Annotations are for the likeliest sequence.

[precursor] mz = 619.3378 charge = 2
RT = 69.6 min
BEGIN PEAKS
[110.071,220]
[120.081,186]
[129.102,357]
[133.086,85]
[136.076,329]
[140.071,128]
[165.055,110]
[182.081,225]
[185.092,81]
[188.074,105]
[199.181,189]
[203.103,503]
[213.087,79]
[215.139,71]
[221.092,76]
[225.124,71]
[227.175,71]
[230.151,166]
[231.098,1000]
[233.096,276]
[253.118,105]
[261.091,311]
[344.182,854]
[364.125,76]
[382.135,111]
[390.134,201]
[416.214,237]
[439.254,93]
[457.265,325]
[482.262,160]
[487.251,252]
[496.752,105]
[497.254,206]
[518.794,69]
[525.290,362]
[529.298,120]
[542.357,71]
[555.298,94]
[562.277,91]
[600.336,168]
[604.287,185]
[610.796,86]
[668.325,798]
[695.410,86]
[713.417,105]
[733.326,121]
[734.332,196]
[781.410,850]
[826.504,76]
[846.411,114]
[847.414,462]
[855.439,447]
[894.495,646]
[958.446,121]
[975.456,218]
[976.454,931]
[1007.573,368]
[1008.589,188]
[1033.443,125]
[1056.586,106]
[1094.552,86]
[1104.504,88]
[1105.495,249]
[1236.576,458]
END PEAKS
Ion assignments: b2+ = 231.10; b3+ = 344.18; y7+ = 781.41; y6+ = 668.33; y8+ = 894.50; a2+ = 203.10; y9+ = 1007.57; imm. Y = 136.08; b4+ = 457.27; internal-GETK = 416.21; y1+ = 182.08; internal-II-CO = 199.18; internal-TK = 230.15; y4+ = 482.26; b10+ = 1056.59; y2+ = 253.12; b4-H2O+ = 439.25; b2-H2O+ = 213.09; internal-II = 227.18
Likeliest peptide: TEIILGETKAY, probability 0.99
Modifications: none | Elemental formula: C56H92N12O19 | Calculated mass: 1236.6602 Da | Mass error: +0.7 ppm | Explained intensity: 46% | Bonds covered: 7 of 10 | Species: Homo sapiens | Precursor neutral mass: 1236.661 Da
Probably co-isolated: MEELENERW (2+, m/z 618.27): b2+ = 261.09; b3+ = 390.13; y4+ = 604.29; y5+ = 733.33; y6+ = 846.41; y7+ = 975.46; y8+ = 1104.50

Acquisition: Species: Homo sapiens. Conditions of this sample: material: primary tumor tissue (colon); clinical group: colorectal signet ring cell carcinoma; extract: HLA class I peptides (W6/32 immunoprecipitation). Sample preparation did not include digestion with a protease. Instrument for these spectra: Orbitrap Ascend.